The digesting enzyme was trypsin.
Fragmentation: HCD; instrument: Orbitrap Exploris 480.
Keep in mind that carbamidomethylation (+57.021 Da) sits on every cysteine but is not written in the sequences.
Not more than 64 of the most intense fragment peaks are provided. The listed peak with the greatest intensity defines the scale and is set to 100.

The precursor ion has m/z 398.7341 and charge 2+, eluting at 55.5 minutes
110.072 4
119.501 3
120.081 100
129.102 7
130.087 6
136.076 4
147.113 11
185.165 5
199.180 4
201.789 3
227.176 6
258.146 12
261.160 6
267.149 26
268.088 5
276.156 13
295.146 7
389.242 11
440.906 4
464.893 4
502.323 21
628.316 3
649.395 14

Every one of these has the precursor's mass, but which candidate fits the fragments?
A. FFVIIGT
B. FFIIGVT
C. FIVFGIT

Pick B, FFIIGVT. b and y ions that find a matching peak: 3 for A, 5 for B and 2 for C.

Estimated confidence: 0.95
Matched peaks: 120.081 = immonium F; 267.149 = a2; 502.323 = y5; 649.395 = y6; 276.156 = y3; 258.146 = y3-H2O; 389.242 = y4; 295.146 = b2; 227.176 = int II; 261.160 = int FI; 199.180 = int II-CO